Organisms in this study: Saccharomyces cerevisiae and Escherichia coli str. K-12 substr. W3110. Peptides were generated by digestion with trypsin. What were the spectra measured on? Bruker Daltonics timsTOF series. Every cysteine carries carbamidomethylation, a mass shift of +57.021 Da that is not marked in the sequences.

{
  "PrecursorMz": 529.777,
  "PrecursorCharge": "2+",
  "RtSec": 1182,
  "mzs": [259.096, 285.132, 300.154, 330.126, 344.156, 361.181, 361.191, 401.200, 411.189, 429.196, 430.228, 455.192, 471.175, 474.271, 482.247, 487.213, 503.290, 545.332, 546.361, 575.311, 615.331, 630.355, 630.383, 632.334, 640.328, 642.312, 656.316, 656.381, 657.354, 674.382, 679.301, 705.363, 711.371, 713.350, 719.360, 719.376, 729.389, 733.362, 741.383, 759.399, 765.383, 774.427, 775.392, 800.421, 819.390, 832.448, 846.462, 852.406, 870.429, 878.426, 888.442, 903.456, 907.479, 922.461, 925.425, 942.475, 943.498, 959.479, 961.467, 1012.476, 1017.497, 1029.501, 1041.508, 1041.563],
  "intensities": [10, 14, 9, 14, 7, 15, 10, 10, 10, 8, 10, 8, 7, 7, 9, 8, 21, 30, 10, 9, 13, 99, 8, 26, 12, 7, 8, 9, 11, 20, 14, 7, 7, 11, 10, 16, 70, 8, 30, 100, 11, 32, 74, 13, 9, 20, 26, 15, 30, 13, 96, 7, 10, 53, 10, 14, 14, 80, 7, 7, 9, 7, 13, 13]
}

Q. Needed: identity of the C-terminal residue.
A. Arginine (R)

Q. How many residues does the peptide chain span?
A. It has 10 residues.

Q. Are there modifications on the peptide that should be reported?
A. The answer is no.

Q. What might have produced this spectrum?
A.
1) VAEEVGIEGR	confident

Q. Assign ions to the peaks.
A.
- 361.181: y3
- 474.271: y4
- 630.355: y6
- 759.399: y7
- 888.442: y8
- 959.479: y9
- 300.154: b3
- 429.196: b4
- 344.156: y3-NH3
- 741.383: y7-H2O
- 870.429: y8-H2O
- 411.189: b4-H2O
- 401.200: a4
- 330.126: internal AEE

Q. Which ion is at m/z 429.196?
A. m/z 429.196 is labelled b4, which refers to the first 4 residues (VAEE), charge 1+.

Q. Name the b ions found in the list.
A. b3 and b4.